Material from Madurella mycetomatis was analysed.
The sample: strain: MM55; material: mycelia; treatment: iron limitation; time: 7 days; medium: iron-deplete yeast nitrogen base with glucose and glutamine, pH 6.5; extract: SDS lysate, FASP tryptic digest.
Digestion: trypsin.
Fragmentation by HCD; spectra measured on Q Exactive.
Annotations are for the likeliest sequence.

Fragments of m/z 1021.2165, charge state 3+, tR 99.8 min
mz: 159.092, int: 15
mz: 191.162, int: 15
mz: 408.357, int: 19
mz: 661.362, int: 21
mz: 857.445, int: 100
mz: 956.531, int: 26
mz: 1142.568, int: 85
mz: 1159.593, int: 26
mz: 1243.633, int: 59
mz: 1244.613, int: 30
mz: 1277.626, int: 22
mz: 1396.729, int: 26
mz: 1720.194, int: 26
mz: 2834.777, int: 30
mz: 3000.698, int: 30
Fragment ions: y7+ = 857.445; y10+ = 1142.568; y11+ = 1243.633; y8+ = 956.531; Imm-W = 159.092
Shortlist:
  APGGKEPLPEGLFWLLLTGEVPTEQQVR, 60%
Observed mass: 3060.628 Da